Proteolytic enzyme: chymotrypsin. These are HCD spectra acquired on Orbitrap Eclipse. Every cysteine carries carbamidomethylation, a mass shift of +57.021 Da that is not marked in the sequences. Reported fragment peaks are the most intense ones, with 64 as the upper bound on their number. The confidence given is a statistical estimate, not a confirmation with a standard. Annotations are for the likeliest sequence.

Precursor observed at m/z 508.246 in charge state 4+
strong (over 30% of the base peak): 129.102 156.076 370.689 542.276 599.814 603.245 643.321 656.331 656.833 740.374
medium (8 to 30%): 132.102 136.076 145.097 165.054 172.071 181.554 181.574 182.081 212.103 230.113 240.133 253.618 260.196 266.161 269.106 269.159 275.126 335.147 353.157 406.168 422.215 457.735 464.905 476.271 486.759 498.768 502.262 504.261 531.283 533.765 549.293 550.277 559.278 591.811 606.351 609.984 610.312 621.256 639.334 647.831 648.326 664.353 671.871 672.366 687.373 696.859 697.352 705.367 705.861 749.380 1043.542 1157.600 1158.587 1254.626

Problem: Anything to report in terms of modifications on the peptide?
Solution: The answer is no.

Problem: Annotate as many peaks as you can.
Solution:
mz,ion
156.08,y_1
269.11,b_2
269.16,y_2
353.16,internal HGAS
406.17,b_3
498.77,y_9++
542.28,y_16+++
549.29,y_10++
599.81,y_11++
603.25,b_6-H2O
621.26,b_6
647.83,y_12-H2O++
648.33,y_12-NH3++
656.83,y_12++
696.86,y_13-NH3++
705.37,y_13++
740.37,y_14-NH3++

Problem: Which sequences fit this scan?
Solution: MHHGASPNTTNVRGETALH
Certainty: 0.99

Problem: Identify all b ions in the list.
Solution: b2, b3 and b6.

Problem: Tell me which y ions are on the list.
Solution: y1, y2, y9, y10, y11, y12, y13 and y16.

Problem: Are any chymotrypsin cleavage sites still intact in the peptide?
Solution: The number of missed sites is 1: after L18.